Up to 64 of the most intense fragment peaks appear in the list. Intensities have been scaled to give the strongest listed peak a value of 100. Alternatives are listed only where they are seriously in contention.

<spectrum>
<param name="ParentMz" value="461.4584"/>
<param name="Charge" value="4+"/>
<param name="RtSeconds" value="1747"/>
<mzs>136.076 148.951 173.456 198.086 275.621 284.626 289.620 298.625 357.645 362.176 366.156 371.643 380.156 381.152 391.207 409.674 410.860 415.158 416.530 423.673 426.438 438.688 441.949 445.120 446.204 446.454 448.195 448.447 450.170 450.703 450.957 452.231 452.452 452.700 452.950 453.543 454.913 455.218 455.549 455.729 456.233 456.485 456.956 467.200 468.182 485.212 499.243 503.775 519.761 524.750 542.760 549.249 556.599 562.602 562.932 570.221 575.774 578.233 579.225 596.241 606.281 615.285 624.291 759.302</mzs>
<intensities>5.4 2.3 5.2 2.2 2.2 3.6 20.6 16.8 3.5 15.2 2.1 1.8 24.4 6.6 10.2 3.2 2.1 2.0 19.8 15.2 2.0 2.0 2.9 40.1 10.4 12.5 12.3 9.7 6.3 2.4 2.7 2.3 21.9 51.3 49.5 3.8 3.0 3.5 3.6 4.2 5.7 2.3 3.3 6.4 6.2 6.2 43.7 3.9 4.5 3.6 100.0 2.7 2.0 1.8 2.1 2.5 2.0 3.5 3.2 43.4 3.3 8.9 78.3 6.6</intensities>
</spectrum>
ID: [Carbamyl]-HAESQYSSEPDRTHR
Confidence: fair, 80%
Measured neutral mass: 1841.804 Da
Marked peaks: 542.76 -> y9^2; 624.29 -> y10^2; 499.24 -> y8^2; 596.24 -> b5; 380.16 -> b6^2; 289.62 -> b5-H2O^2; 416.53 -> y10^3; 298.63 -> b5^2; 423.67 -> b7^2; 362.18 -> y9^3; 391.21 -> y6^2; 615.29 -> y10-H2O^2; 381.15 -> b3; 759.30 -> b6; 450.17 -> b4-H2O; 468.18 -> b4; 136.08 -> immonium Y; 455.73 -> y7^2; 578.23 -> b5-H2O; 456.96 -> parent-H2O^4; 415.16 -> b7-NH3^2; 371.64 -> b6-NH3^2

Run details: The sample was obtained from Mus musculus. Cross-linking mass spectrometry with the MS-cleavable cross-linker DSSO was used to map protein-protein interactions and complex architecture in synaptosome and microsome fractions from mouse hippocampus and cerebellum. Each preparation was fractionated by strong cation exchange and the later, higher-charged fractions were analysed by LC-MS. Conditions of this sample: run type: fraction series; strain: C57BL/6; material: hippocampus; extract: synaptosome fraction; treatment: DSSO cross-linking; fraction: SCX fraction 19. Digestion: trypsin. The spectra come from LTQ Orbitrap Elite, and fragmentation was by CID.